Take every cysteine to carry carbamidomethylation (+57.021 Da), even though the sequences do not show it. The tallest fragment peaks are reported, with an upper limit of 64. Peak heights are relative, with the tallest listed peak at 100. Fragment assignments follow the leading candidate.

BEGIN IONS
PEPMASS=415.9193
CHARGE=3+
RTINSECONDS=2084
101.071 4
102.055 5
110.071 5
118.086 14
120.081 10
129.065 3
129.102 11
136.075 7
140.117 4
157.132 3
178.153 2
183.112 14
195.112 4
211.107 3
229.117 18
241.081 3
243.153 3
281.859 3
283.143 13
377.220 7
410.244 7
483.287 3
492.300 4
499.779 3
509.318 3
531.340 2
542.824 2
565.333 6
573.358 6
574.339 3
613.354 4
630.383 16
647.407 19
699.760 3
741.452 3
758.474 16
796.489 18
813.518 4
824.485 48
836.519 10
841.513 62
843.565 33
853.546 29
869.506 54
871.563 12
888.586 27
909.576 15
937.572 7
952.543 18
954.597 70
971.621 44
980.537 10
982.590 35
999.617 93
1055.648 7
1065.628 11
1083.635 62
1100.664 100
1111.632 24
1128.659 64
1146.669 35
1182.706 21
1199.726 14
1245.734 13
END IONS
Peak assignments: 118.086: y1, 573.358: b4, 630.383: b5, 758.474: b6, 871.563: b7, 999.617: b8, 1128.659: b9, 229.117: y2-H2O, 613.354: b5-NH3, 741.452: b6-NH3, 853.546: b7-H2O, 982.590: b8-NH3, 1111.632: b9-NH3, 843.565: a7, 971.621: a8, 1100.664: a9, 410.244: precursor-NH3+++, 1245.734: precursor, 101.071: immonium Q, 102.055: immonium E, 120.081: immonium F
ID: RLFRGKLQEV
How sure: 0.99
Close rivals: -
Mods: none
Molecular formula: C56H96N18O14
Monoisotopic mass: 1244.7353 Da
Error: +0.6 ppm
Backbone bonds with an ion: 6 of 9
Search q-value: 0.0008
From protein: Rho GTPase-activating protein 21 (ARHGAP21, Q5T5U3)
Residues the ladder does not order: R1-R4

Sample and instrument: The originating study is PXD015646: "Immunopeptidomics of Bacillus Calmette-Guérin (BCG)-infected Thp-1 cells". The study looks for mycobacterial peptides presented by HLA molecules on THP-1 macrophages infected with BCG, to find new tuberculosis vaccine antigens. HLA class I (W6/32) peptides were eluted from infected cells under several conditions (live or heat-killed BCG, with or without IFN-gamma plus anti-IL10, harvested at 1 or 7 days). Each sample was split into two HPLC fraction pools. The sample: organism: Homo sapiens infected with Mycobacterium bovis BCG; strain: THP-1; material: macrophage-like cells (PMA-differentiated); treatment: infection with BCG-GFP; extract: HLA class I-bound peptides (W6/32 immunoprecipitation); fraction: pooled odd HPLC fractions. The peptides were not produced by a protease digestion step. Which instrument? Orbitrap Fusion Lumos.